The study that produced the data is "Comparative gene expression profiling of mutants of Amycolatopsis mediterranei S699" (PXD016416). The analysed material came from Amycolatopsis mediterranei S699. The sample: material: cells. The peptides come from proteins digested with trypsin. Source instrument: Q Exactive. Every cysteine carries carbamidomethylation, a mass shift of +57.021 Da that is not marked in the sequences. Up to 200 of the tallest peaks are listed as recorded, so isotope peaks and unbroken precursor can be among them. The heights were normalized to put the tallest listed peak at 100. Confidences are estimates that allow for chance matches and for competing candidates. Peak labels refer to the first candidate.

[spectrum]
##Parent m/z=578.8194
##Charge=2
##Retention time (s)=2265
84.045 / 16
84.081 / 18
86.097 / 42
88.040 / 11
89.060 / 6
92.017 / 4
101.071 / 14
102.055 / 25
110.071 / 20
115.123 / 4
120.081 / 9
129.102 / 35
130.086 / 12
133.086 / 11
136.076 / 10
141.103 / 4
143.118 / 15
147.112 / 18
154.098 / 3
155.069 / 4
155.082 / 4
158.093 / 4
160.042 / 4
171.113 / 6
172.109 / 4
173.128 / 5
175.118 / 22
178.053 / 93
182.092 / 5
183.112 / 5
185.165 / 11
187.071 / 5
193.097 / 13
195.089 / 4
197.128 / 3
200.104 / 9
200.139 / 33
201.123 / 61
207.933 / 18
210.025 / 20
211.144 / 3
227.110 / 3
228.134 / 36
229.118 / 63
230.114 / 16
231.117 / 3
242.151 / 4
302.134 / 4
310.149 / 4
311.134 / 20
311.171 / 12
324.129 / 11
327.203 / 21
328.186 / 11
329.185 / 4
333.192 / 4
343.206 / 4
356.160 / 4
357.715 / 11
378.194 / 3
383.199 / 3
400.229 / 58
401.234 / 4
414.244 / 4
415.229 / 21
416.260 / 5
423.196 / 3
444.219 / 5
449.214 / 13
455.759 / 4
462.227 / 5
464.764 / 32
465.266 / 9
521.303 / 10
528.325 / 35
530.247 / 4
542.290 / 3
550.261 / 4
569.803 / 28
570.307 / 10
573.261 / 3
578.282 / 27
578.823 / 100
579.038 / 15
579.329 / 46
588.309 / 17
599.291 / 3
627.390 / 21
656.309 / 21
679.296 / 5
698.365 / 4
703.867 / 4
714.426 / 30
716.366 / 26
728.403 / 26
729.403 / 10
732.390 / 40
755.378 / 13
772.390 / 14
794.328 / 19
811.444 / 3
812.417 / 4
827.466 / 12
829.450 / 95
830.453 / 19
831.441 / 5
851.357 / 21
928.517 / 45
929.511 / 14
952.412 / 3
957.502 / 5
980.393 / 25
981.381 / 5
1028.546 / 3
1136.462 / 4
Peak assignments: 175.12 = y1 +R; 400.23 = y4 +PAG; 528.33 = y5 +K; 627.39 = y6 +V; 714.43 = y7 +S; 357.72 = y7(2+); 829.45 = y8 +D; 415.23 = y8(2+); 928.52 = y9 +V; 464.76 = y9(2+); 521.30 = y10(2+) +L; 229.12 = b2 +DL; 328.19 = b3 +V; 530.25 = b5 +DS; 158.09 = y1-17; 383.20 = y4-17; 811.44 = y8-18; 812.42 = y8-17; 455.76 = y9-18(2+); 88.04 = a1; 201.12 = a2; 302.13 = internal-VDS; 84.08 = imm K-17; 86.10 = imm L/I; 401.23 = y4 13C; 465.27 = y9(2+) 13C; 830.45 = y8 13C
Suggested sequence: DLVDSVKPAGR
How sure: 0.99
Next best: nothing close
Modifications: none
Chemical formula: C49H85N15O17
Precursor error: -0.5 ppm
Backbone bonds with an ion: 8 of 10
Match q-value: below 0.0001
Organism: Amycolatopsis mediterranei
Residues the ladder does not order: P8-G10
Probably mixed in: RYEETDGEVGHEWK, 3+, precursor 578.93. Ions: 147.11 = y1; 333.19 = y2; 449.21 = b3; 599.29 = y4; 656.31 = y5; 755.38 = y6; 794.33 = b6; 980.39 = b8